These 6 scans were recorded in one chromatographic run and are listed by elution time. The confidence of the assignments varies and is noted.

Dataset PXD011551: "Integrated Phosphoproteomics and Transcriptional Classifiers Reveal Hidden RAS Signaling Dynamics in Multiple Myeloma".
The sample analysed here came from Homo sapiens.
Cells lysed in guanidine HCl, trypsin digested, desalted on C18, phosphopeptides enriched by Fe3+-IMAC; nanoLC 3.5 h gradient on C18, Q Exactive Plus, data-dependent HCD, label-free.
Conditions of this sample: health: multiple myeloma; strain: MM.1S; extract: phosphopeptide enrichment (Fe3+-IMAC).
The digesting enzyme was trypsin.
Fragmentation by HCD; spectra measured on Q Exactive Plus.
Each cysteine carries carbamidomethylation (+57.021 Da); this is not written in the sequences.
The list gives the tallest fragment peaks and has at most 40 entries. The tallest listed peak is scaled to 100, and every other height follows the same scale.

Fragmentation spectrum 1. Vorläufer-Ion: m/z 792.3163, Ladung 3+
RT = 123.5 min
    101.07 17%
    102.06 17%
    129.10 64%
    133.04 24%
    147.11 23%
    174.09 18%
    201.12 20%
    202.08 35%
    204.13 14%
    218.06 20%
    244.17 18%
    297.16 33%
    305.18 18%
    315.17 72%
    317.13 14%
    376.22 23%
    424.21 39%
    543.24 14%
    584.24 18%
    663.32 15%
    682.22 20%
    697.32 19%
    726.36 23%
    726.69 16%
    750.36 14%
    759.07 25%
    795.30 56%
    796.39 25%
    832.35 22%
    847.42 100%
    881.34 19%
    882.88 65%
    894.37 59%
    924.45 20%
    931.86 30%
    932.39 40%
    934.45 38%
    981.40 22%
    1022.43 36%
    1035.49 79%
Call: NSLVTGGEDDRMSVNS[+79.9663]GSS[+79.9663]SSK with an M+1 precursor (prob. 10%) or NSLVTGGEDDRMSVNS[+79.9663]GS[+79.9663]SSSK with an M+1 precursor (prob. 5%) or NSLVTGGEDDRMSVNS[+79.9663]GSSS[+79.9663]SK with an M+1 precursor (prob. 5%) or NSLVTGGEDDRMS[+79.9663]VNS[+79.9663]GSSSSK with an M+1 precursor (prob. 5%) or none of these (prob. 75%)
Localization is not certain.
Explained peaks for the first candidate:
    101.07 17% = unassigned
    102.06 17% = Imm-E
    129.10 64% = y1-H2O
    133.04 24% = unassigned
    147.11 23% = y1
    174.09 18% = a2
    201.12 20% = unassigned
    202.08 35% = b2
    204.13 14% = unassigned
    218.06 20% = unassigned
    244.17 18% = unassigned
    297.16 33% = b3-H2O
    305.18 18% = unassigned
    315.17 72% = b3
    317.13 14% = unassigned
    376.22 23% = unassigned
    424.21 39% = unassigned
    543.24 14% = unassigned
    584.24 18% = unassigned
    663.32 15% = unassigned
    682.22 20% = unassigned
    697.32 19% = unassigned
    726.36 23% = unassigned
    726.69 16% = unassigned
    750.36 14% = unassigned
    759.07 25% = unassigned
    795.30 56% = unassigned
    796.39 25% = unassigned
    832.35 22% = unassigned
    847.42 100% = unassigned
    881.34 19% = y17-H3PO4++
    882.88 65% = unassigned
    894.37 59% = unassigned
    924.45 20% = unassigned
    931.86 30% = y18-H3PO4++
    932.39 40% = unassigned
    934.45 38% = unassigned
    981.40 22% = y19-H3PO4++
    1022.43 36% = unassigned
    1035.49 79% = unassigned

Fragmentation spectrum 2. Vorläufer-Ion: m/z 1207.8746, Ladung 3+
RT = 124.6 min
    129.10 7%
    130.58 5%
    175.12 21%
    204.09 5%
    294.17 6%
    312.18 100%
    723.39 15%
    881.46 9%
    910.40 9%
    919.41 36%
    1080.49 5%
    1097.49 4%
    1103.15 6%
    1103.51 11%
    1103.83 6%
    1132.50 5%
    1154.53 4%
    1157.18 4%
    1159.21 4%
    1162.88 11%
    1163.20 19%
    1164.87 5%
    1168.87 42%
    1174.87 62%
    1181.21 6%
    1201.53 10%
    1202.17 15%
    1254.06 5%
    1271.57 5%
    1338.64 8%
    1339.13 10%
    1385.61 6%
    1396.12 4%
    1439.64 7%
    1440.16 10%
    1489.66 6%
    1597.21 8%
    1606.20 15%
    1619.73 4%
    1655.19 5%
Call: KS[+79.9663]SFNVSDVARPEAAGSPPEEGGCTEGTPAKDHR with an M+1 precursor (prob. 40%) or KSS[+79.9663]FNVSDVARPEAAGSPPEEGGCTEGTPAKDHR with an M+1 precursor (prob. 35%) or KSSFNVS[+79.9663]DVARPEAAGSPPEEGGCTEGTPAKDHR with an M+1 precursor (prob. 5%) or KSSFNVSDVARPEAAGS[+79.9663]PPEEGGCTEGTPAKDHR with an M+1 precursor (prob. 5%)
Localization is not certain.
Taxon: Homo sapiens
Explained peaks for the first candidate:
    129.10 7% = unassigned
    130.58 5% = unassigned
    175.12 21% = y1
    204.09 5% = unassigned
    294.17 6% = y2-H2O
    312.18 100% = y2
    723.39 15% = y6
    881.46 9% = y8
    910.40 9% = y17-H2O++
    919.41 36% = y17++
    1080.49 5% = unassigned
    1097.49 4% = unassigned
    1103.15 6% = unassigned
    1103.51 11% = unassigned
    1103.83 6% = unassigned
    1132.50 5% = unassigned
    1154.53 4% = unassigned
    1157.18 4% = unassigned
    1159.21 4% = unassigned
    1162.88 11% = unassigned
    1163.20 19% = unassigned
    1164.87 5% = unassigned
    1168.87 42% = unassigned
    1174.87 62% = precursor-H3PO4+++
    1181.21 6% = unassigned
    1201.53 10% = precursor-H2O+++
    1202.17 15% = unassigned
    1254.06 5% = unassigned
    1271.57 5% = b11
    1338.64 8% = y26++
    1339.13 10% = unassigned
    1385.61 6% = y13
    1396.12 4% = y27++
    1439.64 7% = y28++
    1440.16 10% = unassigned
    1489.66 6% = unassigned
    1597.21 8% = unassigned
    1606.20 15% = b32-H3PO4++
    1619.73 4% = y31++
    1655.19 5% = b32++

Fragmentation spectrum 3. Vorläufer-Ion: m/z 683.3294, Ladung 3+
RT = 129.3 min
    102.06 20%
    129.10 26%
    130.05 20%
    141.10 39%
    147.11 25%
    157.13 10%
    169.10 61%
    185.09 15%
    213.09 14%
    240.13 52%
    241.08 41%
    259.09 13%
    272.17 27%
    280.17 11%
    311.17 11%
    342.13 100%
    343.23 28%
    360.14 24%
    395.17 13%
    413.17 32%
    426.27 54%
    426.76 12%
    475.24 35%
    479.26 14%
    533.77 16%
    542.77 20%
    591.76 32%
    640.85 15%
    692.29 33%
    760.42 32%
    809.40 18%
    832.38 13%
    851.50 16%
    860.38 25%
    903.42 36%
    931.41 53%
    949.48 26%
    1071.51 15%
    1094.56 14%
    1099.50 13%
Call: no reliable match

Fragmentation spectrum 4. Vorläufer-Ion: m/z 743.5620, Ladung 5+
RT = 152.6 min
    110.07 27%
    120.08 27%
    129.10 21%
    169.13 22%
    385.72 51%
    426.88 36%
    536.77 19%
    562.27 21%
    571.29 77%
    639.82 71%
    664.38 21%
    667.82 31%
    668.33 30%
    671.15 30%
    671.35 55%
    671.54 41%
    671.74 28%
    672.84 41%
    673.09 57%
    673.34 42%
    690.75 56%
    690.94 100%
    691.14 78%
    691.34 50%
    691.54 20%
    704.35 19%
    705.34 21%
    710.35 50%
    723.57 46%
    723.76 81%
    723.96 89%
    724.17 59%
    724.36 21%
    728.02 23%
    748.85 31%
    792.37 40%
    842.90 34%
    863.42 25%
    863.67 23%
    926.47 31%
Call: FDPLLRDS[+79.9663]PGRPVPVATETSSMHGANETPSGRPR with an M+2 precursor (prob. 90%)
PTMs: phosphorylation on S8 | Taxon: Homo sapiens
Explained peaks:
    110.07 27% = Imm-H
    120.08 27% = Imm-F
    129.10 21% = unassigned
    169.13 22% = unassigned
    385.72 51% = y7++
    426.88 36% = y12+++
    536.77 19% = unassigned
    562.27 21% = y16+++
    571.29 77% = y11++
    639.82 71% = y12++
    664.38 21% = unassigned
    667.82 31% = b11++
    668.33 30% = unassigned
    671.15 30% = unassigned
    671.35 55% = unassigned
    671.54 41% = unassigned
    671.74 28% = unassigned
    672.84 41% = unassigned
    673.09 57% = unassigned
    673.34 42% = unassigned
    690.75 56% = y32^5
    690.94 100% = y32^5 13C
    691.14 78% = y32^5 13C2
    691.34 50% = y32^5 13C3
    691.54 20% = unassigned
    704.35 19% = unassigned
    705.34 21% = y13++
    710.35 50% = b19+++
    723.57 46% = precursor-H3PO4^5
    723.76 81% = precursor-H3PO4^5 13C
    723.96 89% = precursor-H3PO4^5 13C2
    724.17 59% = precursor-H3PO4^5 13C3
    724.36 21% = unassigned
    728.02 23% = y21+++
    748.85 31% = y14++
    792.37 40% = y15++
    842.90 34% = y16++
    863.42 25% = unassigned
    863.67 23% = unassigned
    926.47 31% = b8-H3PO4

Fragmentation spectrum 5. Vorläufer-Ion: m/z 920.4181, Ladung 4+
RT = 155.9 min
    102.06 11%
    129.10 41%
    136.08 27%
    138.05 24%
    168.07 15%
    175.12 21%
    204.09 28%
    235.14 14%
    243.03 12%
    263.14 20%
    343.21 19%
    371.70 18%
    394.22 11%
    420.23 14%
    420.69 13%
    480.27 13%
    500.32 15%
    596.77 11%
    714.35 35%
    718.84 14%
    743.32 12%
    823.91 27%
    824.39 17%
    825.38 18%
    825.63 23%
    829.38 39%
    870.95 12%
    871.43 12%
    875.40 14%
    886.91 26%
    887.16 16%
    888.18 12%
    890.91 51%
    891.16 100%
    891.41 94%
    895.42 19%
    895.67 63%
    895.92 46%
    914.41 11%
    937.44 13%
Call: GPRT[+79.9663]PPGPPPPDDDEDDPVPLPVSGDKEEDAPHR with an M+1 precursor (prob. 60%) or none of these (prob. 40%)
Explained peaks:
    102.06 11% = Imm-E
    129.10 41% = unassigned
    136.08 27% = unassigned
    138.05 24% = unassigned
    168.07 15% = unassigned
    175.12 21% = y1
    204.09 28% = unassigned
    235.14 14% = unassigned
    243.03 12% = unassigned
    263.14 20% = unassigned
    343.21 19% = unassigned
    371.70 18% = b8-H3PO4++
    394.22 11% = b4-H3PO4
    420.23 14% = b9-H3PO4++
    420.69 13% = b8++
    480.27 13% = y4
    500.32 15% = unassigned
    596.77 11% = unassigned
    714.35 35% = unassigned
    718.84 14% = y13++
    743.32 12% = b7
    823.91 27% = y15++
    824.39 17% = unassigned
    825.38 18% = unassigned
    825.63 23% = unassigned
    829.38 39% = unassigned
    870.95 12% = unassigned
    871.43 12% = unassigned
    875.40 14% = unassigned
    886.91 26% = unassigned
    887.16 16% = unassigned
    888.18 12% = unassigned
    890.91 51% = unassigned
    891.16 100% = unassigned
    891.41 94% = unassigned
    895.42 19% = unassigned
    895.67 63% = precursor-H3PO4++++
    895.92 46% = precursor-H3PO4++++ 13C
    914.41 11% = y25+++
    937.44 13% = b9

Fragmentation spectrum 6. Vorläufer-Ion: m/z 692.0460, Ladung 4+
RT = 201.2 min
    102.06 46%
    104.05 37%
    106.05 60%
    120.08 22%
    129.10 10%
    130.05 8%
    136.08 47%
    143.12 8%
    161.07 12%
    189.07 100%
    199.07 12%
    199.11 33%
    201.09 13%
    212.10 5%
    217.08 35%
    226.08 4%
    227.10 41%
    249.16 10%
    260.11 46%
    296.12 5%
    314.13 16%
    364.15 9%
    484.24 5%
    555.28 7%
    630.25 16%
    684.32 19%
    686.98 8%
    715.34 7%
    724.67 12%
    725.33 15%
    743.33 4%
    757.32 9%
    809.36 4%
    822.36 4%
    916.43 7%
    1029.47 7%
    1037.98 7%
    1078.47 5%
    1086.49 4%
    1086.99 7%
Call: MGAPESGLAEYLFDKHTLGDS[+79.9663]DNES with an M+2 precursor (prob. 30%) or MGAPESGLAEYLFDKHT[+79.9663]LGDSDNES with an M+2 precursor (prob. 10%) or MGAPESGLAEY[+79.9663]LFDKHTLGDSDNES with an M+2 precursor (prob. 5%) or none of these (prob. 55%)
Localization is not certain.
Explained peaks for the first candidate:
    102.06 46% = Imm-E
    104.05 37% = Imm-M
    106.05 60% = y1
    120.08 22% = Imm-F
    129.10 10% = unassigned
    130.05 8% = unassigned
    136.08 47% = Imm-Y
    143.12 8% = unassigned
    161.07 12% = a2
    189.07 100% = b2
    199.07 12% = unassigned
    199.11 33% = int PE-CO
    201.09 13% = int AE
    212.10 5% = unassigned
    217.08 35% = y2-H2O
    226.08 4% = unassigned
    227.10 41% = int PE
    249.16 10% = unassigned
    260.11 46% = b3
    296.12 5% = int PES-H2O
    314.13 16% = int PES
    364.15 9% = int AEY
    484.24 5% = int PESGL
    555.28 7% = unassigned
    630.25 16% = b7
    684.32 19% = unassigned
    686.98 8% = unassigned
    715.34 7% = a8
    724.67 12% = unassigned
    725.33 15% = b8-H2O
    743.33 4% = b8
    757.32 9% = unassigned
    809.36 4% = unassigned
    822.36 4% = unassigned
    916.43 7% = unassigned
    1029.47 7% = unassigned
    1037.98 7% = unassigned
    1078.47 5% = unassigned
    1086.49 4% = unassigned
    1086.99 7% = unassigned